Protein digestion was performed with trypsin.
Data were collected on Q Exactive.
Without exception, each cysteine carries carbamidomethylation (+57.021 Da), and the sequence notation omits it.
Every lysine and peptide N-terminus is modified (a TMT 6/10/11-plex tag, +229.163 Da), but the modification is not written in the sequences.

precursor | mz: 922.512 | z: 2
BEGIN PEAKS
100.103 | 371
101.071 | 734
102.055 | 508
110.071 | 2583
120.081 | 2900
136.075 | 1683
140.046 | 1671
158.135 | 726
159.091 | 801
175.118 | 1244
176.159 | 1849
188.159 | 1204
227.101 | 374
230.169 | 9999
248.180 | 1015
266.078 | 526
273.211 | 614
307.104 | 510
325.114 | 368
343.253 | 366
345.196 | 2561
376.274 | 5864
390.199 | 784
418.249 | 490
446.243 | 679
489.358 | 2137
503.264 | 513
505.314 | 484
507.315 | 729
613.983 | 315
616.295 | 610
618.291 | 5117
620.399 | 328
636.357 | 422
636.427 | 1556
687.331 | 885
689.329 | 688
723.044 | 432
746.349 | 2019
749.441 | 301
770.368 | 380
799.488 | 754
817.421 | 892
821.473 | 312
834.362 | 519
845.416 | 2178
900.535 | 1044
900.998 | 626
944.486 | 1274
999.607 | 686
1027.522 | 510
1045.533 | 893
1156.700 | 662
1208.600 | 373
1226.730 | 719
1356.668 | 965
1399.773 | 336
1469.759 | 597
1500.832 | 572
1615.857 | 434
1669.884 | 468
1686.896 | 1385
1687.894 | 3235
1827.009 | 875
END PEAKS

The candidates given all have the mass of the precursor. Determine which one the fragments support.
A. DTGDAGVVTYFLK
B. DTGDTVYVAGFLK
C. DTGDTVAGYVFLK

Candidate A, DTGDAGVVTYFLK. The counts of b and y ions that match are 17 for A, 9 for B and 9 for C.

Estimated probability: 99%
Peak assignments: 230.17 [intact tag] | 376.27 [y1] | 618.29 [b4] | 120.08 [imm(F)] | 345.20 [b1] | 845.42 [b7] | 489.36 [y2] | 746.35 [b6] | 136.08 [imm(Y)] | 636.43 [y3] | 944.49 [b8] | 900.54 [y5] | 1045.53 [b9] | 817.42 [a7] | 799.49 [y4] | 1226.73 [y9] | 689.33 [b5] | 999.61 [y6] | 446.24 [b2] | 503.26 [b3] | 1027.52 [b9-H2O] | 418.25 [a2] | 1208.60 [b10]